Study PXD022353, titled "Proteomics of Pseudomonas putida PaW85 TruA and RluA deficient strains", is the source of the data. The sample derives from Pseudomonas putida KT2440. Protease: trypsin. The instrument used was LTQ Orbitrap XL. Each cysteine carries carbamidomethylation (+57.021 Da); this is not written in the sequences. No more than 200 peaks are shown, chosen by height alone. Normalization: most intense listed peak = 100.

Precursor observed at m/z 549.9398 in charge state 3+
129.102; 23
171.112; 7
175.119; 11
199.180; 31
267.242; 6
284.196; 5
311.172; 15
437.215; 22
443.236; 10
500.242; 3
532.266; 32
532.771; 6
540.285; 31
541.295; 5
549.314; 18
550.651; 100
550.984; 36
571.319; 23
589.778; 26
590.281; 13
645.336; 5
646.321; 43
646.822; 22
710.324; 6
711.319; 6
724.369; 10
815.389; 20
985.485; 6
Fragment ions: y1 at 175.119, y5 at 646.321, y9 2+ at 532.266, y10 2+ at 589.778, y13 2+ at 724.369, y3-NH3 at 443.236, y9 2+ iso1 at 532.771, y10 2+ iso1 at 590.281
Matches:
- EAGVIDAAQFADERR (confidence 90%)
PTMs: none; Chemical formula: C69H110N22O25; Calculated mass: 1646.8012 Da; Matched intensity: 28%; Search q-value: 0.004; Source protein: Bifunctional glutamine synthetase adenylyltransferase/adenylyl-removing enzyme (glnE, Q88QZ4); Measured neutral mass: 1646.798 Da; Residues the ladder does not order: E1-A2, G3-I5, A7-F10, A11-R14